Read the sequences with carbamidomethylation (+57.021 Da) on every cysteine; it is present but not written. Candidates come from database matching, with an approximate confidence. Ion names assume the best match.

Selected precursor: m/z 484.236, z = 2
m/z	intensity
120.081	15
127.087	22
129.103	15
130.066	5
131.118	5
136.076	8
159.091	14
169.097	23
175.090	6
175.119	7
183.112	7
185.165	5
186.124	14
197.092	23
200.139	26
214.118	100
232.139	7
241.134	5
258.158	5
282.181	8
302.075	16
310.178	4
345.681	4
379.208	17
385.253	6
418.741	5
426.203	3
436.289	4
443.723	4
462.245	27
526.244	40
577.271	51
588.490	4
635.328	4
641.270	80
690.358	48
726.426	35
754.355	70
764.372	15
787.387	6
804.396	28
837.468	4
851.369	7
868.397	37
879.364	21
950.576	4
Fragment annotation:
175.119 → y(1) +R
232.139 → y(2) +G
379.208 → y(3) +F
526.244 → y(4) +M(ox)
641.270 → y(5) +D
754.355 → y(6) +I
868.397 → y(7) +N
214.118 → b(2) +VN
462.245 → y(4)-CH4SO
577.271 → y(5)-CH4SO
690.358 → y(6)-CH4SO
804.396 → y(7)-CH4SO
851.369 → y(7)-NH3
197.092 → b(2)-NH3
310.178 → b(3)-NH3
186.124 → a(2)
120.081 → imm F
Ranking:
- VNIDM(ox)FGR | 0.99
Formula: C41H66N12O13S; Calculated mass: 966.4593 Da; Backbone bonds with an ion: 7 of 7; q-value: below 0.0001; Stretches of unproven order: none

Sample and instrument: Sample details: organism: Liquorilactobacillus hordei; strain: TMW 1.1822; material: whole culture cells; treatment: none (single culture); time: 10 hour; medium: water kefir medium. The peptides result from digestion with trypsin. Which instrument and fragmentation? Q Exactive HF and HCD.